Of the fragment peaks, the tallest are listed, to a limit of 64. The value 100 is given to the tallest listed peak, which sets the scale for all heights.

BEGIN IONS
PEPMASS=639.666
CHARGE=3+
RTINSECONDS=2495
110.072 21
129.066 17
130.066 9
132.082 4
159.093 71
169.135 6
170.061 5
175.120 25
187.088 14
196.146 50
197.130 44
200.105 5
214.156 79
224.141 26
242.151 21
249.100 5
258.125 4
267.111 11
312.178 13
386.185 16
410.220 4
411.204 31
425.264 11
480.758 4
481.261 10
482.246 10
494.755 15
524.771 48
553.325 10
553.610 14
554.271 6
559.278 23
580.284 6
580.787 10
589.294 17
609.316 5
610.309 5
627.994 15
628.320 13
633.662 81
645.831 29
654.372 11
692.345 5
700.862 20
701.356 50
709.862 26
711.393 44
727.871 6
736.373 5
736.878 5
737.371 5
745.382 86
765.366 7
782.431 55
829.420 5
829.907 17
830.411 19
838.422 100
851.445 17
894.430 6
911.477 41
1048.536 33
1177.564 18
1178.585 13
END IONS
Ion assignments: 175.12 y1 +R | 312.18 y2 +H | 425.26 y3 +L | 553.33 y4 +Q | 654.37 y5 +T | 711.39 y6 +G | 782.43 y7 +A | 911.48 y8 +E | 1048.54 y9 +H | 524.77 y9²⁺ | 589.29 y10²⁺ +E | 645.83 y11²⁺ +L | 709.86 y12²⁺ +Q | 745.38 y13²⁺ +A | 838.42 y14²⁺ +W | 242.15 b2 +QI | 580.28 y10-H2O²⁺ | 700.86 y12-H2O²⁺ | 701.36 y12-NH3²⁺ | 736.37 y13-H2O²⁺ | 829.42 y14-H2O²⁺ | 829.91 y14-NH3²⁺ | 224.14 b2-H2O | 410.22 b3-H2O | 411.20 b3-NH3 | 481.26 b4-H2O | 482.25 b4-NH3 | 609.32 b5-H2O | 851.45 b7-H2O | 494.76 b8-H2O²⁺ | 559.28 b9-H2O²⁺ | 214.16 a2 | 633.66 parent-H2O³⁺ | 129.07 int. AG | 200.11 int. AQ | 249.10 int. EH-H2O | 258.13 int. WA | 267.11 int. EH | 386.19 int. WAQ | 110.07 imm(H) | 159.09 imm(W) | 736.88 y13-H2O²⁺+i | 830.41 y14-NH3²⁺+i
First choice: QIWAQLEHEAGTQLHR (confidence 0.99)
Bonds covered: 14 of 15
Protein match: Peroxisomal sarcosine oxidase (PIPOX, Q9P0Z9)
Protein's organism: Homo sapiens
Observed mass: 1915.976 Da

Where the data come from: Source species: Homo sapiens. Fragmented using HCD.